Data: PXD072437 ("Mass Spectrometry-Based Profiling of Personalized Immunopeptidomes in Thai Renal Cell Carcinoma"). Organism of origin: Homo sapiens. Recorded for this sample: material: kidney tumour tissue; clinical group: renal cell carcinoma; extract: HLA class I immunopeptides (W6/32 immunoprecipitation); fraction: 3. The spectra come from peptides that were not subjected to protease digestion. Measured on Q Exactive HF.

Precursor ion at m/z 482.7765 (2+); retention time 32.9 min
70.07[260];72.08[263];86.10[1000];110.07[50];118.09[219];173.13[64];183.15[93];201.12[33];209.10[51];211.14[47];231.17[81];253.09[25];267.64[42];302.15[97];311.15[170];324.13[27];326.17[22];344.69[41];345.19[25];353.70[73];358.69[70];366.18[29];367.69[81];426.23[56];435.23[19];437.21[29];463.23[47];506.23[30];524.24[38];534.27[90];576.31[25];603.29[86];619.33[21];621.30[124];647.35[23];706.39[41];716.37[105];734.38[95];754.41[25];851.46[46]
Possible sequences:
  LPLDHASLV, 0.99
Molecular formula: C44H73N11O13; Precursor mass error: -0.5 ppm; Intensity explained: 83%; Bond coverage: 6 of 8; Protein: Histone-lysine N-methyltransferase SETD1A (SETD1A, O15047); Location: 1210-1218; Taxon: Homo sapiens; Neutral mass: 963.538 Da
Ions assigned: 70.07 P immonium, 72.08 V immonium, 86.10 L/I immonium, 110.07 H immonium, 118.09 y1, 173.13 int SL-CO, 183.15 a2, 201.12 int SL, 209.10 int HA, 211.14 b2, 231.17 y2, 253.09 int DH, 324.13 int DHA, 326.17 int PLD, 358.69 b7-H2O++, 366.18 int LDH, 367.69 b7++, 426.23 y8++, 437.21 int LDHA, 463.23 int PLDH, 534.27 int PLDHA, 576.31 b5, 621.30 int PLDHAS, 647.35 b6, 706.39 a7, 716.37 b7-H2O, 734.38 b7, 754.41 y7, 851.46 y8